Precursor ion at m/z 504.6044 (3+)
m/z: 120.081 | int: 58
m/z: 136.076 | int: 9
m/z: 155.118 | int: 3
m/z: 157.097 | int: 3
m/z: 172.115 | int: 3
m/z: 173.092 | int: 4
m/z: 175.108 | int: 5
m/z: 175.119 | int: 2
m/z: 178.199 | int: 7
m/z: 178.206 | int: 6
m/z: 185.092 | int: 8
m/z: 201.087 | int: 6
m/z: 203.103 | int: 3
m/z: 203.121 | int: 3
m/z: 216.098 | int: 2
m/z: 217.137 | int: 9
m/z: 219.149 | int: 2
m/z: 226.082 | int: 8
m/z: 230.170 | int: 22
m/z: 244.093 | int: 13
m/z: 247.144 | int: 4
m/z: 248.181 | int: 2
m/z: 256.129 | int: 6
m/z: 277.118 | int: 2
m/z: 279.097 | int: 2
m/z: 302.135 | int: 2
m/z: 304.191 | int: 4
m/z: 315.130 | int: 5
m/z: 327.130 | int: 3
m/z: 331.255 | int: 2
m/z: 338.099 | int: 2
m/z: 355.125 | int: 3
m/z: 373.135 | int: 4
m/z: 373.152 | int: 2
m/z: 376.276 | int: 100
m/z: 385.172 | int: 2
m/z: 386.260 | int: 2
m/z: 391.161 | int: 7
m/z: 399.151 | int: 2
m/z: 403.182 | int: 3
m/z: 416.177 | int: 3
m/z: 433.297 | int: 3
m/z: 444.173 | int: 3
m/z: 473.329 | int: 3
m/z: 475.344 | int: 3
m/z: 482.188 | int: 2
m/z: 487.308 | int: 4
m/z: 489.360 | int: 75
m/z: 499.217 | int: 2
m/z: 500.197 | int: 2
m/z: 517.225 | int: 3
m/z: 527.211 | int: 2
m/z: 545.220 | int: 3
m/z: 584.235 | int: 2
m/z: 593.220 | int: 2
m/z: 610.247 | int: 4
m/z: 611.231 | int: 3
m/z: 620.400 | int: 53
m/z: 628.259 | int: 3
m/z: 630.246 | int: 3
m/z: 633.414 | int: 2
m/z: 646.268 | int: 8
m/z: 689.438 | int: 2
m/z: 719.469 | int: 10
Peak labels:
y1 +K(+229.16) 376.276
y2 +L 489.360
y3 +M 620.400
y4 +V 719.469
b2 +TT 203.103
b4 +AE 403.182
b5 +N 517.225
b6 +E 646.268
b2-H2O 185.092
b3-H2O 256.129
b4-H2O 385.172
b5-H2O 499.217
b5-NH3 500.197
b6-H2O 628.259
a2 175.108
int TA 173.092
int AE 201.087
int EN-CO 216.098
int FV-CO 219.149
int EN-H2O 226.082
int EN 244.093
int FV 247.144
int EF 277.118
int TAE 302.135
int AEN 315.130
int ENE-H2O 355.125
int ENE 373.135
int NEF-H2O 373.152
int NEF 391.161
int TAEN 416.177
int AENE 444.173
immonium F 120.081
whole tag 230.170
Call: TTAENEFVMLK(+229.16) (0.99)
Explained intensity: 81% | Cleavages seen: 8 of 10

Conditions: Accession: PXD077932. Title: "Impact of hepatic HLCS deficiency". The material is from Mus musculus. The protein sample was treated with trypsin for digestion. Mass spectrometer Orbitrap Fusion Lumos, fragmentation HCD.